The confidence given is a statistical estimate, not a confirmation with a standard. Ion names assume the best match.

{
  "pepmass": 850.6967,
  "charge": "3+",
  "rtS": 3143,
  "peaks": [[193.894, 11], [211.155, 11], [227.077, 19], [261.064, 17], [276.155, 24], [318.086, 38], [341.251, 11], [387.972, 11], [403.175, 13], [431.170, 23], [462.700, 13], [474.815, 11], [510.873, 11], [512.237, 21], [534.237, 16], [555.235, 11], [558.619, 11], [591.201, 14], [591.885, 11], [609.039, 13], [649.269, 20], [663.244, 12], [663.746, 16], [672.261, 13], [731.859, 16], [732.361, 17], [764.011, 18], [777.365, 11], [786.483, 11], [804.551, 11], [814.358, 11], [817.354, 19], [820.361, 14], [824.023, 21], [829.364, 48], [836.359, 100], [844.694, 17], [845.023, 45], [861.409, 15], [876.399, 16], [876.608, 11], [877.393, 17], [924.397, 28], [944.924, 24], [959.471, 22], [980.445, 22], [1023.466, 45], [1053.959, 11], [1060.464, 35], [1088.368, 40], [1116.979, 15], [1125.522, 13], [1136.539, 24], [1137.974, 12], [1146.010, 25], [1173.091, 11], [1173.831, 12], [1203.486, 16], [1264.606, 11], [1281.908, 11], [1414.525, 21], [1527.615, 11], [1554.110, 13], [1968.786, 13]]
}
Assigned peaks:
y2: 276.16
y4: 534.24
y5: 649.27
y6: 777.37
y7: 924.40
y7(2+): 462.70
y8: 1023.47
y8(2+): 512.24
y9: 1136.54
y11: 1264.61
y13(2+): 731.86
y15(2+): 876.40
y16(2+): 944.92
y17(2+): 980.45
y18(2+): 1060.46
y20(3+): 764.01
y21(3+): 817.35
b2: 261.06
b3: 318.09
b4: 431.17
b5: 591.20
b9: 1088.37
b12(2+): 672.26
b13: 1414.53
b14: 1527.62
b20(2+): 1137.97
y8-64: 959.47
b12-18(2+): 663.24
a4: 403.18
parent-64(3+): 829.36
parent-18(3+): 844.69
parent-17(3+): 845.02
b12-18(2+)+i: 663.75
y13(2+)+i: 732.36
ID: (+43.01)-GC(+57.02)GIC(+57.02)AHEC(+57.02)PTGAIVM(+15.99)KDEEEK (prob. 0.85)
Chemical formula: C101H164N30O39S4; Monoisotopic mass: 2549.0655 Da; Matched intensity: 61%; Bond coverage: 17 of 21; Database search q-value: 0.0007; Protein match: Pyruvic-ferredoxin oxidoreductase, delta subunit (porD, A0A916NZ57); Location: 65-86; Species: Dehalococcoides mccartyi; Order not fixed by the main ion series: E8-C9, P10-T11, E21-K22

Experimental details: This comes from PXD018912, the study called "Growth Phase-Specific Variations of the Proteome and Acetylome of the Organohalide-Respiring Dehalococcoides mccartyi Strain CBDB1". This sample is of Dehalococcoides mccartyi CBDB1 origin. The study examines how the proteome and the lysine acetylome of the organohalide-respiring bacterium Dehalococcoides mccartyi strain CBDB1 change across growth phases when it grows on 1,2,3-trichlorobenzene. Triplicate cultures were harvested in exponential and stationary phase. A second experiment also covered the inoculum and a control culture without electron acceptor, alongside transcript quantification of reductive dehalogenase genes. Experimental condition: strain: CBDB1; material: cells; medium: carbonate-buffered synthetic medium with acetate, hydrogen and 1,2,3-trichlorobenzene. Proteins were proteolysed with trypsin.